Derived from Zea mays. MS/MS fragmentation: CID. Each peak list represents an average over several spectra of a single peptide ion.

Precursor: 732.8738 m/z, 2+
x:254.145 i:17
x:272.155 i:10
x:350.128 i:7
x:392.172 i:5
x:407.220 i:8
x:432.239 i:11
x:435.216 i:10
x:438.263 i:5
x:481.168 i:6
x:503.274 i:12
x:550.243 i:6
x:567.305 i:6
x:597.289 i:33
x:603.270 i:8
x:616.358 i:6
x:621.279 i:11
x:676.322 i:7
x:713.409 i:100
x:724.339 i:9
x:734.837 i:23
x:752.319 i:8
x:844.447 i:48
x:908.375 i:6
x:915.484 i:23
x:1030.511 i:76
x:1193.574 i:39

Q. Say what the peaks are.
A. 432.239 -> y4; 503.274 -> y5 +A; 616.358 -> y6 +L; 713.409 -> y7 +P; 844.447 -> y8 +M; 915.484 -> y9 +A; 1030.511 -> y10 +N(deam); 1193.574 -> y11 +Y; 597.289 -> y11++; 272.155 -> b3 +ASI; 435.216 -> b4 +Y; 550.243 -> b5 +N(deam); 621.279 -> b6 +A; 752.319 -> b7 +M; 254.145 -> b3-H2O; 603.270 -> b6-H2O; 407.220 -> a4; 350.128 -> internal YN(deam)A; 392.172 -> internal IYN(deam); 438.263 -> internal PLAGV; 481.168 -> internal YN(deam)AM; 567.305 -> internal PLAGVE

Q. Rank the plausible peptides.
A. ASIYN(deam)AMPLAGVEK
Match confidence: almost certain
Other candidates: none close

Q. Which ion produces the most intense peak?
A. Peak at m/z 713.409, assigned y7: the last 7 residues (PLAGVEK), charge 1+.

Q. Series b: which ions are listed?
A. b3, b4, b5, b6 and b7.

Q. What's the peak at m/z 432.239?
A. m/z 432.239 is identified as y4, representing the last 4 residues (GVEK), charge 1+.

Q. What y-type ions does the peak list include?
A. y4, y5, y6, y7, y8, y9, y10 and y11.